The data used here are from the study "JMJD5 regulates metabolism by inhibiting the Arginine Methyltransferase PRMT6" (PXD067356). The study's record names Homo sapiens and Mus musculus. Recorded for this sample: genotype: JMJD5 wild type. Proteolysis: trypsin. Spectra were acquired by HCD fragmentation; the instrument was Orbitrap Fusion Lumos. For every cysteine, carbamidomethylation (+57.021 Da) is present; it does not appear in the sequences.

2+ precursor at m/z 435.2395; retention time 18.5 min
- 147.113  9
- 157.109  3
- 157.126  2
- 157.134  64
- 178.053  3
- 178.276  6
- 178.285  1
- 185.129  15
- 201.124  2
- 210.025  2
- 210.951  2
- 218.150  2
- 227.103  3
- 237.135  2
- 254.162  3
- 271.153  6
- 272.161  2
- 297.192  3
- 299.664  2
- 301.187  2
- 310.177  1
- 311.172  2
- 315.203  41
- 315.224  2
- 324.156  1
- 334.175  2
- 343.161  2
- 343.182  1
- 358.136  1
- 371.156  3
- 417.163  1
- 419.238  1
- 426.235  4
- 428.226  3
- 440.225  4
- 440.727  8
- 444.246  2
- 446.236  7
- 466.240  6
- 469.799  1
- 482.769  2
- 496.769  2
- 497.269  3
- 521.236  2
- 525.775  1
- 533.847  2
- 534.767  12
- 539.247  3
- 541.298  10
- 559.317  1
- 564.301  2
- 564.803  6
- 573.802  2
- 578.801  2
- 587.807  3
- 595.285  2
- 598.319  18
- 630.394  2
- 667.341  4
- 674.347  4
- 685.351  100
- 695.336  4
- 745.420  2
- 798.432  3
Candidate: ALSGPEPAK
Confidence: 99%
Precursor error: -1.1 ppm
Intensity explained: 72%
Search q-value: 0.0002
Order not fixed by the main ion series: none
Matched peaks:
- y1, 147.113
- a2, 157.134
- b2, 185.129
- y2-NH3, 201.124
- y2, 218.150
- internal PE, 227.103
- y5 2+, 271.153
- b3, 272.161
- y3-H2O, 297.192
- y6 2+, 299.664
- b4-H2O, 311.172
- y3, 315.203
- internal PEP, 324.156
- y7-H2O 2+, 334.175
- y7 2+, 343.182
- internal SGPE, 371.156
- b5, 426.235
- y4, 444.246
- y5, 541.298
- y6, 598.319
- y7-H2O, 667.341
- y7, 685.351
- y8, 798.432